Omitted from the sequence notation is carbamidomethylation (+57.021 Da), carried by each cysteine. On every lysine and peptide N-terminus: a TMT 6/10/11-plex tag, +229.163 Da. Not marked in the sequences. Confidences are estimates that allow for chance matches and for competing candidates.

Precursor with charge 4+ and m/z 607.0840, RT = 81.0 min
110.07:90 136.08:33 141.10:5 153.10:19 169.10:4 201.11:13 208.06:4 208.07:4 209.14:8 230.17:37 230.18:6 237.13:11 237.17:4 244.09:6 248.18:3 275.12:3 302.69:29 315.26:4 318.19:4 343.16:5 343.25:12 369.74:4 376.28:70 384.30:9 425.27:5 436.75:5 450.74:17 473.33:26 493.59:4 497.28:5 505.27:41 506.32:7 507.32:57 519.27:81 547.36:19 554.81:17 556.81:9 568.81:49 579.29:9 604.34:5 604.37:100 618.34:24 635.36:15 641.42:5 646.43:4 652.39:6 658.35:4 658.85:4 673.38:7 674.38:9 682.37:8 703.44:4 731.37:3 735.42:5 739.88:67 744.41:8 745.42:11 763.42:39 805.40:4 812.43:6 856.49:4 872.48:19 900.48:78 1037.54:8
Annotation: 376.28 (y1) | 507.32 (y2) | 604.37 (y3) | 302.69 (y3^2) | 703.44 (y4) | 343.25 (b1) | 506.32 (b2) | 635.36 (b3) | 763.42 (b4) | 900.48 (b5) | 450.74 (b5^2) | 1037.54 (b6) | 519.27 (b6^2) | 568.81 (b7^2) | 618.34 (b8^2) | 682.37 (b9^2) | 739.88 (b10^2) | 493.59 (b10^3) | 805.40 (b11^2) | 731.37 (b10-NH3^2) | 315.26 (a1) | 735.42 (a4) | 872.48 (a5) | 209.14 (internal-HV-CO) | 237.13 (internal-HV) | 244.09 (internal-QD) | 275.12 (internal-HH) | 343.16 (internal-VQD) | 110.07 (imm. H) | 136.08 (imm. Y) | 230.17 (tag ion)
Assignment: LYEQHHVVQDMLVPMK
Match confidence: high
PTMs: only the fixed ones | Molecular formula: C104[13C]8H179N25[15N]2O28S2 | Mass error: +0.2 ppm | Explained intensity: 76% | Protein match: Delta(24)-sterol reductase (DHCR24, Q15392) | Position in protein: 377-392

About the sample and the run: The sample derives from Homo sapiens. Cleaved with trypsin. Note that the data were acquired on Q Exactive HF with HCD fragmentation.